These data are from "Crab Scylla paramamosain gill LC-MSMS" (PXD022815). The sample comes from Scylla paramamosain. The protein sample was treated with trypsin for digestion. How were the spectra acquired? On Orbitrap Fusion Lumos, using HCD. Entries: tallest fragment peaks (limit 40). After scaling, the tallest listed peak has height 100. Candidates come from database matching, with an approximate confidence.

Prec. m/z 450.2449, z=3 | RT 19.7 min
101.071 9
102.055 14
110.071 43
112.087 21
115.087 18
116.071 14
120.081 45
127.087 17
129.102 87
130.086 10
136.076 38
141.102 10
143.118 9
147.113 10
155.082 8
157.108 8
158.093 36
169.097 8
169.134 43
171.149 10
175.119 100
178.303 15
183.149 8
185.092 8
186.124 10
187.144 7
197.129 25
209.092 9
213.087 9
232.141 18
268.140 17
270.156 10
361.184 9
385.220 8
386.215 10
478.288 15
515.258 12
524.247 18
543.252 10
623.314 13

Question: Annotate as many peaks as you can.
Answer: 175.119 is y1+, 232.141 is y2+, 361.184 is y3+, 524.247 is y4+, 623.314 is y5+, 385.220 is b4+, 157.108 is y1-H2O+, 158.093 is y1-NH3+, 120.081 is b3-H2O++, 101.071 is a2+, 102.055 is imm E, 112.087 is imm R-NH3, 136.076 is imm Y

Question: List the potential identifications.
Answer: AGKQEIVVYEGR [0.99]

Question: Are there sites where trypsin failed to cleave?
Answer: 1, after K3.